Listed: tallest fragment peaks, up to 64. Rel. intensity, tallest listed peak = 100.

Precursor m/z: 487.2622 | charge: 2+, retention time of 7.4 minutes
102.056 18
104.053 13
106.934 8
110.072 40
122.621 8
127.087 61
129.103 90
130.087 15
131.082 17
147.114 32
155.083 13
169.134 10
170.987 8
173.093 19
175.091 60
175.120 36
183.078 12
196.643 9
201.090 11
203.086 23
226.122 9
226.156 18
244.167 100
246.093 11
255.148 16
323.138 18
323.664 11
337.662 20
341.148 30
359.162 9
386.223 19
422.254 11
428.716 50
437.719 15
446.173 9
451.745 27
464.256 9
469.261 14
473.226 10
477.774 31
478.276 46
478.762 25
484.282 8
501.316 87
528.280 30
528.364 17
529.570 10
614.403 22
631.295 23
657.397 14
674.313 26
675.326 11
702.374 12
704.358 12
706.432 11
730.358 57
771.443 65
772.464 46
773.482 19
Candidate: AMNEKGVPK
Probability correct: 99%
PTMs: none | Formula: C41H72N12O13S | Monoisotopic mass: 972.5063 Da | Mass error: +3.7 ppm | Intensity explained: 39% | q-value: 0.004 | Residues whose order the peaks leave open: K5-G6
Assignments:
immonium E: 102.06
immonium M: 104.05
y1-H2O: 129.10
y1-NH3: 130.09
y1: 147.11
a2: 175.09
b2: 203.09
y2-H2O: 226.16
y2: 244.17
y7 2+: 386.22
b4: 446.17
y8 2+: 451.75
b6: 631.30
y6: 657.40
b7: 730.36
y7: 771.44

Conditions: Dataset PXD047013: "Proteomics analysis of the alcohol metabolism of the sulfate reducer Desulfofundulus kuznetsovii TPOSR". This one is from Desulfofundulus sp. TPOSR. Experimental condition: strain: TPOSR (DSM 110707); genome: GCF_011393055.1; material: cells; treatment: methanol (20 mM) as electron donor; time: mid-exponential phase. Protease: trypsin. The spectra come from Orbitrap Exploris 480, and fragmentation was by HCD.